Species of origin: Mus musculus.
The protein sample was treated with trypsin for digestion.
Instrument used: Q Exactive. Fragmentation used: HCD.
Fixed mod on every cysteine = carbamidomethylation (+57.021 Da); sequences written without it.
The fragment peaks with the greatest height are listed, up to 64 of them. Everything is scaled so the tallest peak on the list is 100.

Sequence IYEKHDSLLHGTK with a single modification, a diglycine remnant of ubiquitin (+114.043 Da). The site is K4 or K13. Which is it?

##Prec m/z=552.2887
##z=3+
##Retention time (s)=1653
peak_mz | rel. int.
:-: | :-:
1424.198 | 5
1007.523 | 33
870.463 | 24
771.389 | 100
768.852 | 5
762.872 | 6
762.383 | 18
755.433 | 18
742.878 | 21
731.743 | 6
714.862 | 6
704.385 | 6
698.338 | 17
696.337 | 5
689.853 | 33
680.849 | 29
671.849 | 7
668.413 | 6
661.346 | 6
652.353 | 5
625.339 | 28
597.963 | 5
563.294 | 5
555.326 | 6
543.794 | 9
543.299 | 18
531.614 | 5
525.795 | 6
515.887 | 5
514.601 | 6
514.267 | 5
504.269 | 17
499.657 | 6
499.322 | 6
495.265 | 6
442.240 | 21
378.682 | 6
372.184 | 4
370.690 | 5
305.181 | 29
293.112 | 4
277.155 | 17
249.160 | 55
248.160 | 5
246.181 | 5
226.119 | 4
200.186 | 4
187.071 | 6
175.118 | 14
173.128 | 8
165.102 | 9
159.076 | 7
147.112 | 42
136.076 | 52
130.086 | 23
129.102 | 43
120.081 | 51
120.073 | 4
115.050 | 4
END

site: K4 | peptide: IYEK(gg)HDSLLHGTK. y1 at 147.112, y3 at 305.181 and y9 at 1007.523 can be explained by K4 but not by K13.

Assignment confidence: near certain, 99%
Matched peaks: 129.102 is y1-H2O, 130.086 is y1-NH3, 136.076 is Imm-Y, 147.112 is y1, 159.076 is GT internal, 248.160 is y2, 249.160 is a2, 277.155 is b2, 293.112 is YE internal, 305.181 is y3, 442.240 is y4, 495.265 is y9-H2O++, 504.269 is y9++, 555.326 is y5, 625.339 is y10++, 668.413 is y6, 680.849 is y11-H2O++, 689.853 is y11++, 755.433 is y7, 762.383 is y12-H2O++, 762.872 is y12-NH3++, 771.389 is y12++, 870.463 is y8, 1007.523 is y9